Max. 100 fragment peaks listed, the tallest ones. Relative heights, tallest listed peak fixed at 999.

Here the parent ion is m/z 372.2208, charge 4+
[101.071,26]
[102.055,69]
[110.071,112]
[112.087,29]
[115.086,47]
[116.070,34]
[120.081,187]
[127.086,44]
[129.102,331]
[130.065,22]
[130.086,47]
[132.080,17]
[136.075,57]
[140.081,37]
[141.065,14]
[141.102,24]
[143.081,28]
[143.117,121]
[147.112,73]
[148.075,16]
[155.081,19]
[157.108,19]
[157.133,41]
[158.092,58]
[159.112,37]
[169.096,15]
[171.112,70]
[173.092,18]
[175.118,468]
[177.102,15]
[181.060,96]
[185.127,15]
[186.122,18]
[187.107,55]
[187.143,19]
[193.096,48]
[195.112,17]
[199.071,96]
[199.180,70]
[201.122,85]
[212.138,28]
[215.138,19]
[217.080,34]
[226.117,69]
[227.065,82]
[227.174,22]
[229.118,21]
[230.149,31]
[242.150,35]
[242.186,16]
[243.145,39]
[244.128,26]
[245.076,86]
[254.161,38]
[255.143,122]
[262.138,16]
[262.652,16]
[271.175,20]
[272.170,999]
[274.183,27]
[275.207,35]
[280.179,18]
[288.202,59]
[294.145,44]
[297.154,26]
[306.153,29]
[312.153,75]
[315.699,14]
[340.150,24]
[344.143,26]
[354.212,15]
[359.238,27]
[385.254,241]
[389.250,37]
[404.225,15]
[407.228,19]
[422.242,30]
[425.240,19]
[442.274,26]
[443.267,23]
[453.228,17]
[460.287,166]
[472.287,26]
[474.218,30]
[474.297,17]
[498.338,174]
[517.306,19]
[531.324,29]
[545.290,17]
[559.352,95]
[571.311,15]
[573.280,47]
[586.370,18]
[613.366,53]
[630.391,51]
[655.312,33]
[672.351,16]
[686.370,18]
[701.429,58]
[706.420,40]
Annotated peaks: y1+ +K 147.112 | y2+ +K 275.207 | y3+ +N 389.250 | y4+ +A 460.287 | y5+ +V 559.352 | y5++ 280.179 | y6+ +A 630.391 | y6++ 315.699 | y7+ +A 701.429 | b2+ +IT 215.138 | b6+ 686.370 | y1-H2O+ 129.102 | y1-NH3+ 130.086 | y4-H2O+ 442.274 | y6-NH3+ 613.366 | a2+ 187.143 | immonium E 102.055
Leading candidate: ITKEDVVAAVANKK (confidence 90%)
Formula: C65H116N18O21
Monoisotopic mass: 1484.8562 Da
Mass error: -1.4 ppm
Intensity explained: 19%
Bond coverage: 9 of 13
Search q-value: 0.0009
Neutral mass: 1484.854 Da
Residues whose order the peaks leave open: I1-T2, K3-V6

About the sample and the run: Proteolysis: trypsin. Fragmentation by HCD; spectra measured on Q Exactive HF.